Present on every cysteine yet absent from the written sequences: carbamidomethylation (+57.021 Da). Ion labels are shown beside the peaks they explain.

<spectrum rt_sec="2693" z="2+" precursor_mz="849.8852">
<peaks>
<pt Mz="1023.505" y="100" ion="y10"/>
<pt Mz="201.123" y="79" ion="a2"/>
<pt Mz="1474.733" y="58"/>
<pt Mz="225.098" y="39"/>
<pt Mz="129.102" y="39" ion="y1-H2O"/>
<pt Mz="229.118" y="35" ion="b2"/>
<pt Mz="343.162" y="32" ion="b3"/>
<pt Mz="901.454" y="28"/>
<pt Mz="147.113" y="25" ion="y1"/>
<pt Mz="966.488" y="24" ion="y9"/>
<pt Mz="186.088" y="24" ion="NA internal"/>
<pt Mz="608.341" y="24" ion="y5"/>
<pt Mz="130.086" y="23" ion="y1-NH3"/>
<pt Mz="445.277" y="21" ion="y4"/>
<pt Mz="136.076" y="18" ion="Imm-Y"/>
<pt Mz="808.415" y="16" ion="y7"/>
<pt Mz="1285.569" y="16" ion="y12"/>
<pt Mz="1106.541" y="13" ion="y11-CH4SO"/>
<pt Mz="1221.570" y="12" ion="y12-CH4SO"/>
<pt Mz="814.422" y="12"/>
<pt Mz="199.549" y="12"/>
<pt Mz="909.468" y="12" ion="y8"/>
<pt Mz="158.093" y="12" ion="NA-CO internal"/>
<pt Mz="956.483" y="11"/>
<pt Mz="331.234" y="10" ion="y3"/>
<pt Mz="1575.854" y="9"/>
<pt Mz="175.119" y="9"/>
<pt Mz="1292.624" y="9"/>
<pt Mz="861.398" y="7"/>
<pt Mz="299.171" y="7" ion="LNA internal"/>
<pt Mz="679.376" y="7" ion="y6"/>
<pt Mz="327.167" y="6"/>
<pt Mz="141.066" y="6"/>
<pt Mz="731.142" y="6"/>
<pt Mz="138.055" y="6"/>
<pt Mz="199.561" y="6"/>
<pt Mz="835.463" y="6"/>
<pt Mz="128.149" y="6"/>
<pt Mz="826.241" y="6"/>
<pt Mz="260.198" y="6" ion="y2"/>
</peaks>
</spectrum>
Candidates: {"DLNADM[Oxidation]GGTEAYNALK": 0.99}
Chemical formula: C70H111N19O28S
Calculated monoisotopic mass: 1697.7567 Da
Backbone bonds with an ion: 13 of 15
Protein: Putative vacuolar protein sorting 26, vps26 (A0A3Q0KV65)
Protein positions: 365-380
Species: Schistosoma mansoni

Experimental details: Sampled organism(s): Schistosoma mansoni. Adult worms perfused from mice at 45 days, fixed in RNAlater, microdissected; sonicated, RapiGest denaturation, reduction/alkylation, trypsin digestion; nano-LC-MS/MS DDA on Q Exactive HF, Orbitrap Fusion (CID/HCD) or Q Exactive (geLC). Recorded for this sample: material: esophageal fragment; time: adult, 45 days after mouse infection. Proteins were cut into peptides with trypsin.